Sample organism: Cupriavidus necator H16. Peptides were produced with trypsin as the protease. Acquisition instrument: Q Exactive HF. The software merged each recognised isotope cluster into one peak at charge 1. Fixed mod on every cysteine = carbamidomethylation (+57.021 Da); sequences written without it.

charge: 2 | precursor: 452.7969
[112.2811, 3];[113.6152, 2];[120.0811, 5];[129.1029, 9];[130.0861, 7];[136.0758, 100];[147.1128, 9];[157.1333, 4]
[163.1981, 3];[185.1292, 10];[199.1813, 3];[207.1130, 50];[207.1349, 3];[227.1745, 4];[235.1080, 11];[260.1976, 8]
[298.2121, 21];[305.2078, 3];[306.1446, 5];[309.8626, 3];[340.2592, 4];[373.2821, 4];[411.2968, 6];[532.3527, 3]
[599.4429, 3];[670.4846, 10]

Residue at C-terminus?
Lysine (K).

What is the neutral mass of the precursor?
903.579 Da, from (m/z − 1.00728) × 2.

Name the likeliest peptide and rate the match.
AYALLLLK
Chance of being right: 0.99
Runners-up: none close

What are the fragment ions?
  136.08 immonium Y
  207.11 a2
  298.21 ALL internal
  235.11 b2
  185.13 AL internal
  670.48 y6
  147.11 y1
  129.10 y1-H2O
  260.20 y2
  130.09 y1-NH3
  411.30 ALLL internal
  306.14 b3
  227.17 LL internal
  373.28 y3
  340.26 LLL internal
  157.13 AL-CO internal
  599.44 y5
  199.18 LL-CO internal

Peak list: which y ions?
y1, y2, y3, y5 and y6.